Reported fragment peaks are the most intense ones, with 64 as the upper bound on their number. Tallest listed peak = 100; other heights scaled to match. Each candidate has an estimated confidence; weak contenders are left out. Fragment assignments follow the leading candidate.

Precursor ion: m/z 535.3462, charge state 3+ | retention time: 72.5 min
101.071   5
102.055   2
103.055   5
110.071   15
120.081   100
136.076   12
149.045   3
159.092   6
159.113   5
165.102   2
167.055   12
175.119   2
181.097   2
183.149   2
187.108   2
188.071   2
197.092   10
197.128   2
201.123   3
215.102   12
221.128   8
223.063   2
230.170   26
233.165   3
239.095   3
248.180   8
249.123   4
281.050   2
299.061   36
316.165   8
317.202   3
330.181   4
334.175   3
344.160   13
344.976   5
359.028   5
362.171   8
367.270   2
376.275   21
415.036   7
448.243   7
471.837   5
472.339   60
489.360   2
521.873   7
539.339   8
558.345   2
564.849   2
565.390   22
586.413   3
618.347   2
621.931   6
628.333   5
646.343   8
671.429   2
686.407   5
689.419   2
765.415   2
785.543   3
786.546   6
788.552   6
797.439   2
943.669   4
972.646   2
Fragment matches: [(376.275, "y_1 +K[TMT6plex]"), (367.270, "y_2++ +K[TMT6plex]"), (943.669, "y_4 +PL"), (472.339, "y_4++"), (521.873, "y_5++ +V"), (565.390, "y_6++ +S"), (621.931, "y_7++ +I"), (215.102, "b_2 +[Acetyl]-AT"), (362.171, "b_3 +F"), (197.092, "b_2-H2O"), (344.160, "b_3-H2O"), (187.108, "a_2"), (334.175, "a_3"), (197.128, "int(VP)"), (201.123, "int(IS)"), (221.128, "int(TF-CO)"), (249.123, "int(TF)"), (120.081, "imm(F)"), (230.170, "intact tag")]
Top candidate: [Acetyl]-ATFISVPLK[TMT6plex]K[TMT6plex] [99%]
Modified residues: acetylation on the N-terminus, a TMT 6/10/11-plex tag on K9 and a TMT 6/10/11-plex tag on K10
Monoisotopic mass: 1603.0115 Da
Error: +3.3 ppm
Cleavages seen: 7 of 9
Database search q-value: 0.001
Protein match: Programmed cell death 6-interacting protein (pdcd6ip, I3J204)
Location: 2-11
Measured neutral mass: 1603.017 Da
Residues whose order the peaks leave open: A1-T2, P7-L8

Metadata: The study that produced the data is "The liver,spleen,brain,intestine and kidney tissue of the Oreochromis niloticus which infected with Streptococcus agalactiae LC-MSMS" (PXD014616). The sample was sourced from Oreochromis niloticus niloticus. Sample conditions: fraction: 10. Proteolysis: trypsin. Spectra were acquired by HCD fragmentation; the instrument was Q Exactive.